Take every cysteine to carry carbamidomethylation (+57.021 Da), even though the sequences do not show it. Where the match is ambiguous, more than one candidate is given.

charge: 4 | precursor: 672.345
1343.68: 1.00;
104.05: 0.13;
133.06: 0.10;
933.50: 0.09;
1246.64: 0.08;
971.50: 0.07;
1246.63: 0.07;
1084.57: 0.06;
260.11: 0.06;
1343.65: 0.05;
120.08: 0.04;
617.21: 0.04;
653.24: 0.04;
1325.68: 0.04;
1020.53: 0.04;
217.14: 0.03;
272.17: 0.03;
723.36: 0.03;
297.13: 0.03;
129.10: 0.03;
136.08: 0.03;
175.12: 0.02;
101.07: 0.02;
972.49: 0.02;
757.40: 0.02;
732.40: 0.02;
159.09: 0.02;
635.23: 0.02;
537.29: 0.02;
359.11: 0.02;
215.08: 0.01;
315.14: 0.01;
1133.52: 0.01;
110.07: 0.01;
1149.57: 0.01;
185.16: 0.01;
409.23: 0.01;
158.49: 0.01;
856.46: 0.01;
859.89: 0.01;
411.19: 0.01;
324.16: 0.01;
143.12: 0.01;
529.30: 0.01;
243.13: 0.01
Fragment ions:
b12	1343.68
immonium M	104.05
y7	933.50
y10	1246.63
b3	260.11
immonium F	120.08
b12-18	1325.68
y8	1020.53
y2	272.17
y5	723.36
y1	175.12
a2	101.07
immonium W	159.09
y4	537.29
WQ internal	315.14
b10	1133.52
immonium H	110.07
y9	1149.57
y3	409.23
PPES internal	411.19
What it could be:
1. GAMLDVFNREPLPPESPLWQHPR 99%
Molecular formula: C122H184N34O33S
Theoretical neutral mass: 2685.3486 Da
Bonds covered: 12 of 22
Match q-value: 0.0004
Protein: Glyoxylate/hydroxypyruvate reductase A (ghrA, Q8X9K1)
Protein's organism: Escherichia coli

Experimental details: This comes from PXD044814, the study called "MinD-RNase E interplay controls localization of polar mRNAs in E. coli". The sample under study is from Escherichia coli. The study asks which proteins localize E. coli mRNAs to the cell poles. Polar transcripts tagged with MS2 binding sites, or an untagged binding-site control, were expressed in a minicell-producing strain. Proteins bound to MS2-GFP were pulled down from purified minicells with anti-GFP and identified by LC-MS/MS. Experimental condition: strain: chi1488 (minicell-producing); material: minicells (cell poles); extract: anti-GFP pull-down of MS2-GFP-bound RNA, on-bead tryptic digest. Proteins were subjected to digestion with trypsin. Note that the instrument was Q Exactive Plus. Charge deconvolution was applied to those fragments whose charge was readable.